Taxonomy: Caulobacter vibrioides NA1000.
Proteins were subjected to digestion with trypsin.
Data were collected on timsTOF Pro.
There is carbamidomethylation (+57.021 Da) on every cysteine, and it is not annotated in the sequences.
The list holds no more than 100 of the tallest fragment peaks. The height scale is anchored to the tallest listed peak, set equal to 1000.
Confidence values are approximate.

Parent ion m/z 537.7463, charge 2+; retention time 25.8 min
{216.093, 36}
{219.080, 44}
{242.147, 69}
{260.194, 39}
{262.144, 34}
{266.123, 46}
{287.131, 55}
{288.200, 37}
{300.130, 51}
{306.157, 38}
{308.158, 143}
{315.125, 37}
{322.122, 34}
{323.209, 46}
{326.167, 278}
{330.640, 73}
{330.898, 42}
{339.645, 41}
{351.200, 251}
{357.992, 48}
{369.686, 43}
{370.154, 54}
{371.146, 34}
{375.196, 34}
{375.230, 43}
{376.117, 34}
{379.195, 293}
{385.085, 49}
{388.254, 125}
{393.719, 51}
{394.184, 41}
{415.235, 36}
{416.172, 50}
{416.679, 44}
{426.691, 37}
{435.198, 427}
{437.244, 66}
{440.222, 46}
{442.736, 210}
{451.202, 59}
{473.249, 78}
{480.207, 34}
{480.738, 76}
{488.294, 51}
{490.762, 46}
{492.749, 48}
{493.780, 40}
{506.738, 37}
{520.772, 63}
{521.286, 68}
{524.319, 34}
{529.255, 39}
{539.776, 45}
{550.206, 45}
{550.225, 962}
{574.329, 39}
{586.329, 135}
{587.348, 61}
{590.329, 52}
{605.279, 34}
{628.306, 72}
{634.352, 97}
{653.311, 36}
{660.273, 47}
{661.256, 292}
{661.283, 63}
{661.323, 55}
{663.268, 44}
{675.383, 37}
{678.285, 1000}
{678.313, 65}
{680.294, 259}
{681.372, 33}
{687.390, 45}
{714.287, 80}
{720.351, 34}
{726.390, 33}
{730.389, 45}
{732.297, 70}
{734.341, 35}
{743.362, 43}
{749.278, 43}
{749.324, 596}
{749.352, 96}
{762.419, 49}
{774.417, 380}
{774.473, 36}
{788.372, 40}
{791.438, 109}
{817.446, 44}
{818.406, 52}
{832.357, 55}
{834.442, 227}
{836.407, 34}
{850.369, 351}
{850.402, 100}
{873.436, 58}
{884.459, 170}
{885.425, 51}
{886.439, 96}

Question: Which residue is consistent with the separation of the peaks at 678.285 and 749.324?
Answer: The residue mass of alanine (A) is 71.037, which matches the gap of 71.039.

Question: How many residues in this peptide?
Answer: Peptide length = 9 residues.

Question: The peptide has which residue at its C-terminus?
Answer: R, that is, arginine.

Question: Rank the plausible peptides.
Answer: [Gln->pyro-Glu]-QITAQDMER
Confidence: confident

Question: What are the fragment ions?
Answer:
y2-NH3: 287.131
b3-H2O: 308.158
b3: 326.167
y5-H2O^2: 330.640
y5^2: 339.645
int. DME: 376.117
b4-H2O: 379.195
int. TAQD: 416.172
y7-H2O^2: 416.679
y3: 435.198
y4: 550.225
y5-H2O: 660.273
y5-NH3: 661.256
y5: 678.285
y6-NH3: 732.297
y6: 749.324
y7-H2O: 832.357
y7: 850.369